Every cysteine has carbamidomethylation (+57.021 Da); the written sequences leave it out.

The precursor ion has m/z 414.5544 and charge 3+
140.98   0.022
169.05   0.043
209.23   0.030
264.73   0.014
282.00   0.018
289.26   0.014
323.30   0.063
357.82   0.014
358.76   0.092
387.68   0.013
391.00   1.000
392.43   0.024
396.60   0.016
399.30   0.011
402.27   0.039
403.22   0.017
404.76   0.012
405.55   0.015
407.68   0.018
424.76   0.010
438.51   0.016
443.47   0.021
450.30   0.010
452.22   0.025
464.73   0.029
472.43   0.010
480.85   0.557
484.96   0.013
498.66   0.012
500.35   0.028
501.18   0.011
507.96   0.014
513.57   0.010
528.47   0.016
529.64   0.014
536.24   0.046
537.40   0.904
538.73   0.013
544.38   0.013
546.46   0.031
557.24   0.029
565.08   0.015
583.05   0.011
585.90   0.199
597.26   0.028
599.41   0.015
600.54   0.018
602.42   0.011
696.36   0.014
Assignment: APIGEEVEGGRK
Match confidence: confident
Runners-up: n/a
Monoisotopic mass: 1240.6412 Da | Error: +0.2 ppm | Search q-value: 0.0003 | Precursor neutral mass: 1240.641 Da | Residues the ladder does not order: G9-K12
Peak labels: {"a2": 140.98, "b2": 169.05, "y4^2": 209.23, "y6^2": 323.30, "y10^3": 358.76, "y11^3": 391.00, "y8^2": 452.22, "y9^2": 480.85, "y10^2": 537.40, "y5": 546.46, "y11^2": 585.90, "b6": 597.26}

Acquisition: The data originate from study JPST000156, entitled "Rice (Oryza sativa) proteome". The sample was sourced from Oryza sativa. Sample conditions: material: undifferentiated cultured cells; extract: tryptic digest. enzyme=trypsin. These spectra were measured on LTQ Orbitrap. Fragment tolerance: 0.5 m/z.